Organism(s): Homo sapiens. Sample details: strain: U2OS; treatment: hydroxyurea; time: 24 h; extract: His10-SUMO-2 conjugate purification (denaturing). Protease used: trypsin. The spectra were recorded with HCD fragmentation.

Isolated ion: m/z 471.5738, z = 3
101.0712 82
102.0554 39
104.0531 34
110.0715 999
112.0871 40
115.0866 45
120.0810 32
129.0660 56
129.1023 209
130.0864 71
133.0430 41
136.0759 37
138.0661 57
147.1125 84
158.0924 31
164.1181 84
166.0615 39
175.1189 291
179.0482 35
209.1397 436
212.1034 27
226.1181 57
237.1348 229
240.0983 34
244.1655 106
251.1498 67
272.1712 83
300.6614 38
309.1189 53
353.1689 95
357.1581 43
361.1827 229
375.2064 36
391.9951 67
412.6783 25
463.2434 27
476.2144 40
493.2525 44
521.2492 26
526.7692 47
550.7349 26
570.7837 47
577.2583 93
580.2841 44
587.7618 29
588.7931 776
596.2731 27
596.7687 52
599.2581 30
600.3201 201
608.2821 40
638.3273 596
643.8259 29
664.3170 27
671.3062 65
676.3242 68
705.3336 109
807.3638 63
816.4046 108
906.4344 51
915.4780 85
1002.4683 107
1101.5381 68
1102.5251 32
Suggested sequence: HVGGRVMVTDADR
Conf.: almost certain, 99%
Alternatives: none in contention
PTMs: none
Matched intensity: 61%
Cleavages seen: 9 of 12
Species: Homo sapiens
Precursor neutral mass: 1411.700 Da
Peaks accounted for: immonium H = 110.0715; y11++ = 588.7931; y12++ = 638.3273; a2+ = 209.1397; y1+ = 175.1189; y3+ = 361.1827; b2+ = 237.1348; y5+ = 577.2583; y10-H2O+ = 1101.5381; y6+ = 676.3242; y7+ = 807.3638; y8+ = 906.4344; b10++ = 526.7692; y11-NH3++ = 580.2841; y4+ = 476.2144; immonium R-NH3 = 112.0871; immonium M = 104.0531; y10-NH3+ = 1102.5251; y1-NH3+ = 158.0924